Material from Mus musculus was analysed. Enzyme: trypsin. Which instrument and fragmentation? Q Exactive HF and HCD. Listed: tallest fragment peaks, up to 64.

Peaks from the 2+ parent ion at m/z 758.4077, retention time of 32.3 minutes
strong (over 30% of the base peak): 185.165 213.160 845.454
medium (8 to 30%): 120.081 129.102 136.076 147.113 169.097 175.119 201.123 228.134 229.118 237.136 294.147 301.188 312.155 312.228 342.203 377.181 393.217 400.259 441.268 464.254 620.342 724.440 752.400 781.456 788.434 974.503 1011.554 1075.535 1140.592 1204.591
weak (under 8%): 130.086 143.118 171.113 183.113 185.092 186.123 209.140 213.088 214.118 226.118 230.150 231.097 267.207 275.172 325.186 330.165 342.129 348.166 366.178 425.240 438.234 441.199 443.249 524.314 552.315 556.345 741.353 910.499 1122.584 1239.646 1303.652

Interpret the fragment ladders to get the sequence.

Neutral mass 1514.801 Da (precursor m/z 758.4077, 2+).

With water plus a proton (19.018) as the starting point, the y ladder from the C-terminus reads:
y1 147.113: +128.095 = K
y2 294.147: +147.034 = M(+15.99)
y3 393.217: +99.070 = V
y4 464.254: +71.037 = A
y ion 620.342: +156.088 = tentatively R, or G + V, order unknown
y ion 788.434: +168.092 = tentatively A + P, order unknown
y ion 845.454: +57.020 = G
y ion 974.503: +129.049 = E
y ion 1075.535: +101.032 = T
y ion 1204.591: +129.056 = E
y ion 1303.652: +99.061 = V
The last y ion falls 212.16 short of MH+, which corresponds to tentatively L/I + V, order unknown

b series read N-terminus first; origin at a proton (1.007):
b2 213.160: +212.153 = tentatively L/I + V, order unknown
b3 312.228: +99.068 = V
b4 441.268: +129.040 = E

Sequence with mass gaps: {212.153}VETEG{168.092}{156.088}AVM(ox)K.

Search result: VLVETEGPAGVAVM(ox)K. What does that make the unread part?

- VL: calculated 212.152, observed 212.153
- PA: calculated 168.090, observed 168.092
- GV: calculated 156.090, observed 156.088
Peptide mass: 1514.801 Da (calculated).

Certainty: 99%
Peak identities:
y1 +K: 147.11
y2 +M(ox): 294.15
y3 +V: 393.22
y4 +A: 464.25
y6 +GV: 620.34
y8 +PA: 788.43
y9 +G: 845.45
y10 +E: 974.50
y11 +T: 1075.54
y12 +E: 1204.59
y13 +V: 1303.65
b2 +VL: 213.16
b3 +V: 312.23
b4 +E: 441.27
y1-H2O: 129.10
y1-NH3: 130.09
y2-CH4SO: 230.15
y6-CH4SO: 556.35
y9-CH4SO: 781.46
y10-CH4SO: 910.50
y12-CH4SO: 1140.59
a2: 185.17
int. VA-CO: 143.12
int. PA: 169.10
int. VA: 171.11
int. VE-CO: 201.12
int. ET-H2O: 213.09
int. GPA: 226.12
int. AGV: 228.13
int. VE: 229.12
int. ET: 231.10
int. VET-H2O: 312.16
int. PAGV: 325.19
int. VET: 330.17
int. LVE: 342.20
int. LVET: 443.25